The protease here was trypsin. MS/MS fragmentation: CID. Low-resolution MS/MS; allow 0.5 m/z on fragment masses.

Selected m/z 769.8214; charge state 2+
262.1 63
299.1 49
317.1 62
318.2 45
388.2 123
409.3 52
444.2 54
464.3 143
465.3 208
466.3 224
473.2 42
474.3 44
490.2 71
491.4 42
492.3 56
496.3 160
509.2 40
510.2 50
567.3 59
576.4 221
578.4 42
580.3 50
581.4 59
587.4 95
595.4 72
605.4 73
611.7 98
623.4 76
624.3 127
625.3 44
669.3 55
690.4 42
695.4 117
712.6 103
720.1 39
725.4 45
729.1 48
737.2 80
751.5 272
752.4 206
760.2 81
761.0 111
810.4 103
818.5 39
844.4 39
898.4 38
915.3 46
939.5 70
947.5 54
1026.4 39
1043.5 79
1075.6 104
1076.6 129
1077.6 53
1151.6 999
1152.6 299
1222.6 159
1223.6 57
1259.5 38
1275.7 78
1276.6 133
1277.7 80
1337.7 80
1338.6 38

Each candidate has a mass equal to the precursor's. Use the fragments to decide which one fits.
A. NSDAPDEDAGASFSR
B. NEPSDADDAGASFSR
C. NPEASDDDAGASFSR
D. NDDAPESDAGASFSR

A
Compare the matched b and y ions: 22 for A, 13 for B, 13 for C and 14 for D.

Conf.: very high
Matched peaks:
262.1	y2
409.3	y3
496.3	y4
567.3	y5
624.3	y6
695.4	y7
810.4	y8
939.5	y9
1151.6	y11
576.4	y11++
1222.6	y12
611.7	y12++
1337.7	y13
317.1	b3
388.2	b4
844.4	b8
915.3	b9
1043.5	b11
299.1	b3-H2O
898.4	b9-NH3
1026.4	b11-NH3
1259.5	b13-H2O
761.0	p-H2O++
625.3	y6 M+1
1152.6	y11 M+1
1223.6	y12 M+1
1338.6	y13 M+1